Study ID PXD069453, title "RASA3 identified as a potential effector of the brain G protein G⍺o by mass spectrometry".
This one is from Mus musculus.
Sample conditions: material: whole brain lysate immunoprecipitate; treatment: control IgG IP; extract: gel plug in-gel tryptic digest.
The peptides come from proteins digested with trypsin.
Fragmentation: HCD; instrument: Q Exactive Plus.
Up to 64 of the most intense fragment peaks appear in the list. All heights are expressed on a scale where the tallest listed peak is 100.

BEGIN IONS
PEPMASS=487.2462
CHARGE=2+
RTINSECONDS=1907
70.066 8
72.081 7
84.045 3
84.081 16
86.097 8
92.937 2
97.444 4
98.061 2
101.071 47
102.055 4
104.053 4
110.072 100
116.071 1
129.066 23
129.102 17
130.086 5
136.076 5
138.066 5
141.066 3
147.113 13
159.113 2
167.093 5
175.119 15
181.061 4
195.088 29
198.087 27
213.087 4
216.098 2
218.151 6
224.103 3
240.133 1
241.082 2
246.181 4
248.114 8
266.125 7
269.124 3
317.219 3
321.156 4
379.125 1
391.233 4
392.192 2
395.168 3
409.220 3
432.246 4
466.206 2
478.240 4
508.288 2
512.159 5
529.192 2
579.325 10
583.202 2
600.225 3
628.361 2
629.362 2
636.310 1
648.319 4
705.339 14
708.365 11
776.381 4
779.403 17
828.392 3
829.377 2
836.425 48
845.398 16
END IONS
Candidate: HGAEAVAYR
Confidence: 99%
Mods: none
Molecular formula: C42H64N14O13
Theoretical neutral mass: 972.4777 Da
Precursor mass error: +0.1 ppm
Share of listed intensity explained: 67%
Cleavages seen: 8 of 8
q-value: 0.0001
Protein match: Centrosomal protein of 170 kDa protein B (Cep170b, Q80U49)
Residues: 155-163
Taxon: Mus musculus
Neutral mass: 972.478 Da
Order taken from the database: none
Labelled peaks: 72.081 [immonium V], 84.045 [immonium E-18], 101.071 [internal GA-28], 102.055 [immonium E], 110.072 [immonium H], 129.066 [internal GA], 136.076 [immonium Y], 167.093 [a2], 175.119 [y1], 195.088 [b2], 198.087 [b4(2+)], 248.114 [b3-18], 266.125 [b3], 321.156 [y2-17], 392.192 [y3-17], 395.168 [b4], 409.220 [y3], 466.206 [b5], 478.240 [precursor-18(2+)], 508.288 [y4], 579.325 [y5], 636.310 [b7], 708.365 [y6], 779.403 [y7], 836.425 [y8]